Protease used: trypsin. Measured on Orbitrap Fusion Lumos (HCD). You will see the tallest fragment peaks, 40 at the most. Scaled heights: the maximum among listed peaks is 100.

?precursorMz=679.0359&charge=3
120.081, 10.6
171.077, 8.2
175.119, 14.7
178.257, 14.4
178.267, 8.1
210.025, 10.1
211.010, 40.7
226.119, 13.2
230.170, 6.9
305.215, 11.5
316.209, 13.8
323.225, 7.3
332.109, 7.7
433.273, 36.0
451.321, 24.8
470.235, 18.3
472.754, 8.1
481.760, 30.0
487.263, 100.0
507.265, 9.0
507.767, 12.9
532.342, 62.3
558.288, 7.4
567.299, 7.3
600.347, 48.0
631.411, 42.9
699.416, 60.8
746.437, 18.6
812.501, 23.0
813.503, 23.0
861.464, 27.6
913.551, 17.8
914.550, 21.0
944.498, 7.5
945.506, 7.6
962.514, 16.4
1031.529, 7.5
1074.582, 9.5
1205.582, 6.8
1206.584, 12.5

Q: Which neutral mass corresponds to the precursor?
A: Computed: 2034.086 Da. Method: (m/z − 1.00728) × 3.

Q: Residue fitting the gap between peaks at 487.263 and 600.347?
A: Here the gap is 113.084, a match for leucine or isoleucine (L/I) with its residue mass of 113.084.

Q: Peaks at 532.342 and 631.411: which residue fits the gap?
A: The spacing of 99.069 matches valine (V), whose residue mass is 99.068.

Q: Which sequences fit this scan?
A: [TMTpro]-QVVDDTC[Carbamidomethyl]TLVIPQSR, very strong

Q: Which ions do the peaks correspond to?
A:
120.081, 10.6 ?
171.077, 8.2 ?
175.119, 14.7 y1
178.257, 14.4 ?
178.267, 8.1 ?
210.025, 10.1 ?
211.010, 40.7 ?
226.119, 13.2 int PQ
230.170, 6.9 ?
305.215, 11.5 whole tag
316.209, 13.8 ?
323.225, 7.3 ?
332.109, 7.7 int DDT
433.273, 36.0 b1
451.321, 24.8 ?
470.235, 18.3 y4-NH3
472.754, 8.1 ?
481.760, 30.0 ?
487.263, 100.0 y4
507.265, 9.0 ?
507.767, 12.9 ?
532.342, 62.3 b2
558.288, 7.4 ?
567.299, 7.3 ?
600.347, 48.0 y5
631.411, 42.9 b3
699.416, 60.8 y6
746.437, 18.6 b4
812.501, 23.0 y7
813.503, 23.0 y7 M+1
861.464, 27.6 b5
913.551, 17.8 y8
914.550, 21.0 ?
944.498, 7.5 b6-H2O
945.506, 7.6 b6-H2O M+1
962.514, 16.4 b6
1031.529, 7.5 ?
1074.582, 9.5 ?
1205.582, 6.8 b8-H2O
1206.584, 12.5 ?

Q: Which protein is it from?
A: Titin (Ttn, A2ASS6), residues 17962 to 17976.

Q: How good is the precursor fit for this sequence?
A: The error is +5.8 ppm, given a calculated m/z of 679.0320.

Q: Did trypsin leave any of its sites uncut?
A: Missed sites: 0.